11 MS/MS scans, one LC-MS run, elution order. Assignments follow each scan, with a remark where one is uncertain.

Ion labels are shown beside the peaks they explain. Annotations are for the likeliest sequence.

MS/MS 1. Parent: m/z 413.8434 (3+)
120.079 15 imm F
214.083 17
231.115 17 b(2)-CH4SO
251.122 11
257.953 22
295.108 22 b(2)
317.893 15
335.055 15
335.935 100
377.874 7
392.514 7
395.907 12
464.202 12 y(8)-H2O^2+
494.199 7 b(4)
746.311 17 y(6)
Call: FM[Oxidation]QASEDHMK, probability 0.60; else something unlisted, probability 0.40

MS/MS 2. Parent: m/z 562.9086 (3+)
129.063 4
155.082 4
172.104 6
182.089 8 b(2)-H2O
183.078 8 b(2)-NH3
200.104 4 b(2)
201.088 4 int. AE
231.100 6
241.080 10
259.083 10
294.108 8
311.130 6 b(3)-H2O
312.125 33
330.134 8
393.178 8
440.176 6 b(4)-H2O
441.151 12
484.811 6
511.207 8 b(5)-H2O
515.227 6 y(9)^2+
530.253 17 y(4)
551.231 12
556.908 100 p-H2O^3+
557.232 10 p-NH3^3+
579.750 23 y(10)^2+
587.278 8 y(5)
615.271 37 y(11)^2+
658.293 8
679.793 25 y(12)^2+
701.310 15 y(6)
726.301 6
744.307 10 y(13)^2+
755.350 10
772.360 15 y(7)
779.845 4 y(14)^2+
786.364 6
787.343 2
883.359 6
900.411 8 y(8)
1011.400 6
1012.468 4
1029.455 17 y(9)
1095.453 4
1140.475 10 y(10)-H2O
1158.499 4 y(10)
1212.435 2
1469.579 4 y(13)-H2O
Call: QAEEAEEQANGHMSR, probability 0.99
Modifications: none
Chemical formula: C65H103N23O28S
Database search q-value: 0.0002

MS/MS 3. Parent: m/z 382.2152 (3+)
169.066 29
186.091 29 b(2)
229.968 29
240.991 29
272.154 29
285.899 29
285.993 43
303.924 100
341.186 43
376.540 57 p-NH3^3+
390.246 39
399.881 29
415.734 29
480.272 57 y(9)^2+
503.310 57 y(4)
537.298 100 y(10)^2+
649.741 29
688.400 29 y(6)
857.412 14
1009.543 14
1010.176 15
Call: ANSLAANLDKK, probability 0.90
Modifications: none
Chemical formula: C48H85N15O17
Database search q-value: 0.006

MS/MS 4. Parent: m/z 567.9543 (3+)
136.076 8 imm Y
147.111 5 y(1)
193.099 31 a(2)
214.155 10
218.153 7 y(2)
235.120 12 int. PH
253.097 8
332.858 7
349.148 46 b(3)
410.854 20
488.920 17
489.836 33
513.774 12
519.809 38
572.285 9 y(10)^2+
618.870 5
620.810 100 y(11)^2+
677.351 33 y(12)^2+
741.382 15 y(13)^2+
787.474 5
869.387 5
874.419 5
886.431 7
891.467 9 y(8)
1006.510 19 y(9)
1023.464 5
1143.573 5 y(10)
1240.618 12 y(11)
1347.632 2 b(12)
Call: GYQIPHDSHALQHAK, probability 0.99
Modifications: none
Chemical formula: C75H112N24O22
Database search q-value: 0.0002

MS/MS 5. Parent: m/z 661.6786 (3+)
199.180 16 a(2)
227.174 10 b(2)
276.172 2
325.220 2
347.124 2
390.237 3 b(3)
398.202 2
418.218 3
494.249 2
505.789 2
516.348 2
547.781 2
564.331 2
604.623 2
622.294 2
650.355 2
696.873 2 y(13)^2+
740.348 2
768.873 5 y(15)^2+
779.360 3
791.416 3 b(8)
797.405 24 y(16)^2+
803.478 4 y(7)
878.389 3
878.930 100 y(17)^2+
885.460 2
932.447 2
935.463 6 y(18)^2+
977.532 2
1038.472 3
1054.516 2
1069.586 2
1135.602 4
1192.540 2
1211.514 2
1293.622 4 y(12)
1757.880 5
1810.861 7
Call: IIYGGSVTGGTC[Propionamide]KELASQK, probability 0.90
Modifications: propionamide on C12
Chemical formula: C85H143N23O29S
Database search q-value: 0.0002

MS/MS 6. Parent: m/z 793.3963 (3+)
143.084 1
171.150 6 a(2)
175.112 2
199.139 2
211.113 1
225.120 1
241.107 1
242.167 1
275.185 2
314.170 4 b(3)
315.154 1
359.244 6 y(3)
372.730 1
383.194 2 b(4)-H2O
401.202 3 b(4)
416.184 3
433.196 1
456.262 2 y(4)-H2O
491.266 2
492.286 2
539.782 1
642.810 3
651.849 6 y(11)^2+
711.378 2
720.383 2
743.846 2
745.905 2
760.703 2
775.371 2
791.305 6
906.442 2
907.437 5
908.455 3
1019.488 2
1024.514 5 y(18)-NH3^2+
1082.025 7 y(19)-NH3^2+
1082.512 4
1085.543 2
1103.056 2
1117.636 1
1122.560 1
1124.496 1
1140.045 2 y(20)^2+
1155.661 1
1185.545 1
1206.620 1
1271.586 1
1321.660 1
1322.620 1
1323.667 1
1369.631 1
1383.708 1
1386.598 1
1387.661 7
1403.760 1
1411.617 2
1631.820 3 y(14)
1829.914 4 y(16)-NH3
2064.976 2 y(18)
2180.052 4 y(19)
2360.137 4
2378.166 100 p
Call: VVDSMQSTLDSEVRSRNDALR, probability 0.90
Modifications: none
Chemical formula: C95H164N32O37S
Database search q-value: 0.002

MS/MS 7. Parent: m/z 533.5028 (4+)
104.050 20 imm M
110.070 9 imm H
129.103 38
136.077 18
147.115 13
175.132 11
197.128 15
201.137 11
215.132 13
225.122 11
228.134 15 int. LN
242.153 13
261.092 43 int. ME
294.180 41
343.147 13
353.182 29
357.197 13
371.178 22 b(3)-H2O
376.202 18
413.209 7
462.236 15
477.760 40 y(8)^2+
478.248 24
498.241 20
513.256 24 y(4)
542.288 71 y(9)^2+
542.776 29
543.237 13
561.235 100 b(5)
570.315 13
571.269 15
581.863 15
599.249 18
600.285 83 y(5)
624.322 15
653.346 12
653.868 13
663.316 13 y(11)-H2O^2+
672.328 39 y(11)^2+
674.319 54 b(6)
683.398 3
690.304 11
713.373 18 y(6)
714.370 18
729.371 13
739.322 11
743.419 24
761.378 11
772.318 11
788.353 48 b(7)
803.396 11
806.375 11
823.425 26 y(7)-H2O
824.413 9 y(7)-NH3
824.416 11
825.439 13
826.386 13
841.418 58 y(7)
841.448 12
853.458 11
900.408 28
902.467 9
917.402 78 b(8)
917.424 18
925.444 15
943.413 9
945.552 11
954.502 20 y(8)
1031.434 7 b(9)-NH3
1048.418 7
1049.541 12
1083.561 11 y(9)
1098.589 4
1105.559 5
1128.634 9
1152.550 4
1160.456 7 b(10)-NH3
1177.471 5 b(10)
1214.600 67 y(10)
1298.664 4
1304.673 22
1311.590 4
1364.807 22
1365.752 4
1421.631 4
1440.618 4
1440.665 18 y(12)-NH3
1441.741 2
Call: KMEGDLNEMEIQLSHSNR, probability 0.99
Modifications: none
Chemical formula: C86H143N27O32S2
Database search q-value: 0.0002

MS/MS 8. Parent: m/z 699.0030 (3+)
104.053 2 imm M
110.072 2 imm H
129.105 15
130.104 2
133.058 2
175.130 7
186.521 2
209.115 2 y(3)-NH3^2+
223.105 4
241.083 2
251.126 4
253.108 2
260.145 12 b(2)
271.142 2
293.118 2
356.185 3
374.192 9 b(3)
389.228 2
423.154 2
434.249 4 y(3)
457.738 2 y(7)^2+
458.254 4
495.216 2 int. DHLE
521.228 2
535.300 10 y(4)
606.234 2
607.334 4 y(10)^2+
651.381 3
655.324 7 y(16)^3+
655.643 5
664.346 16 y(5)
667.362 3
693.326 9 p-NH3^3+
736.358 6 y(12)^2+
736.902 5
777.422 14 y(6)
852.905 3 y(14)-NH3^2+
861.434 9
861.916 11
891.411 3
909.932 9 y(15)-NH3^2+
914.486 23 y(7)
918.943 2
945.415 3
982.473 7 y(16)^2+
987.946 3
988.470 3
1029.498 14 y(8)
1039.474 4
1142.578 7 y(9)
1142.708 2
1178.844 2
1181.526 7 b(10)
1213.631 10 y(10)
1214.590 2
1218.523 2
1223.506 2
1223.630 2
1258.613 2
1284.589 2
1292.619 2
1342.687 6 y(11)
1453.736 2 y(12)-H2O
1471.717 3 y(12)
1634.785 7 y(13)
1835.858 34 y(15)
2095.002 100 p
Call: MKNSYEEALDHLETMKR, probability 0.99
Modifications: none
Chemical formula: C88H143N25O30S2
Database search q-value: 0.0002

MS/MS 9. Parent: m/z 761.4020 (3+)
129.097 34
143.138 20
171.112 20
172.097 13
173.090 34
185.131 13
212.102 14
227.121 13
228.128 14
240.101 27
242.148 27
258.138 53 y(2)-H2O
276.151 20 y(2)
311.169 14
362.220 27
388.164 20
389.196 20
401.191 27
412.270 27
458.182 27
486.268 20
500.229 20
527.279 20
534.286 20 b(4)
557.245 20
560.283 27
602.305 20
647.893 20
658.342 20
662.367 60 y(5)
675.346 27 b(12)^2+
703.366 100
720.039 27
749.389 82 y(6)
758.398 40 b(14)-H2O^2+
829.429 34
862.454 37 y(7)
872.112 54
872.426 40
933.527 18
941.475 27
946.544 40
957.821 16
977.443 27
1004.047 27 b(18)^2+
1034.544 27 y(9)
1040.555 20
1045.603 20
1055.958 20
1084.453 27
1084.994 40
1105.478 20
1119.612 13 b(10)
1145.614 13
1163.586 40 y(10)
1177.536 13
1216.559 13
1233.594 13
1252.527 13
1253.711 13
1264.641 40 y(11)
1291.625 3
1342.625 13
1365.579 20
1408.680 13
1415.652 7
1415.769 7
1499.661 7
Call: KIYEKVGEATETALSC[Propionamide]LVEK, probability 0.90
Modifications: propionamide on C16
Chemical formula: C100H168N24O34S
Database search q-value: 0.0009

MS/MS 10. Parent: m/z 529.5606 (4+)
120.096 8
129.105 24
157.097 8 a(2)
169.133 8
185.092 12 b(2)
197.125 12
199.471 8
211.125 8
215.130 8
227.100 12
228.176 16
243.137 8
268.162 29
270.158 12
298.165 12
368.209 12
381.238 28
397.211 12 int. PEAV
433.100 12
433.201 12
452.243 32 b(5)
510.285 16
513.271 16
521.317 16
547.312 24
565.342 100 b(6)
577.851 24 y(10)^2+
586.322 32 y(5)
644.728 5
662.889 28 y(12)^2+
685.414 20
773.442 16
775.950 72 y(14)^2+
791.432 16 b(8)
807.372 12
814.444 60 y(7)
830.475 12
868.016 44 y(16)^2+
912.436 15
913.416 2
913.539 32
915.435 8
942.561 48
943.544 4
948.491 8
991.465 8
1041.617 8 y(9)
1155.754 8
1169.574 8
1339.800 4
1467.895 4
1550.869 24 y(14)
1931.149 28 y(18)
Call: SPPVALPEAVLVKEVADRPK, probability 0.90
Modifications: none
Chemical formula: C96H163N25O28
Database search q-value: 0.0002

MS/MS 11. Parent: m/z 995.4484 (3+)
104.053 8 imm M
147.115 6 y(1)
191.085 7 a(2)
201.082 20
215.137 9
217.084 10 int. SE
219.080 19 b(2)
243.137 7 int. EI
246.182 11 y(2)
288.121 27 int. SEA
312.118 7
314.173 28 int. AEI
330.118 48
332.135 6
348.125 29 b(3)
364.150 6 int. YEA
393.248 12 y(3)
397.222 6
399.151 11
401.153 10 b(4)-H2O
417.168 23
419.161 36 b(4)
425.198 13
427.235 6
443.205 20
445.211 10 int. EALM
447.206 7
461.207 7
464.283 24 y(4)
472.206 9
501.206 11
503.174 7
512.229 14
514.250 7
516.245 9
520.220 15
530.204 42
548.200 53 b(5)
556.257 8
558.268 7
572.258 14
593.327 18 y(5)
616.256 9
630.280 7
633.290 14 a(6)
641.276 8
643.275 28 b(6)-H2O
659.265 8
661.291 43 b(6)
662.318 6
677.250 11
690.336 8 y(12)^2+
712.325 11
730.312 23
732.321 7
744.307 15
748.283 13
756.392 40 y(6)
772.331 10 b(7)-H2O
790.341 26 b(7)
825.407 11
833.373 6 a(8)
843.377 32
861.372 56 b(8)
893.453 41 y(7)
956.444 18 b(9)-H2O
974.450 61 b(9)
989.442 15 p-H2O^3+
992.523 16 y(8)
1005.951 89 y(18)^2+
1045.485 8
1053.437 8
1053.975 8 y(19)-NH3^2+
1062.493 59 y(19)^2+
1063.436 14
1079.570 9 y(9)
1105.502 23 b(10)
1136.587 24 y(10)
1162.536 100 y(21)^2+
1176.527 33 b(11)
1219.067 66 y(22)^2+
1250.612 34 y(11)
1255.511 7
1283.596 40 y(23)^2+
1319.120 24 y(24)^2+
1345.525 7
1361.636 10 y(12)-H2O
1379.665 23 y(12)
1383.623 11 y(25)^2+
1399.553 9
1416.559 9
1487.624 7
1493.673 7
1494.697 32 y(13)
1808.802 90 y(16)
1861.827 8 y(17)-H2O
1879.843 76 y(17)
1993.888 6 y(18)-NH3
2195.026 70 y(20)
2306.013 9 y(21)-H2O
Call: MSEAEIEALMAGQEDENGSVHYEAFVK, probability 0.99
Modifications: none
Chemical formula: C127H194N32O47S2
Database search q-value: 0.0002

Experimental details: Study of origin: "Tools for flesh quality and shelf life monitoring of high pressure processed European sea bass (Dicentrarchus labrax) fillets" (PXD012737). The sample is from Dicentrarchus labrax. Conditions of this sample: run type: pooled QC. Proteolysis: trypsin. The data come from TripleTOF 5600.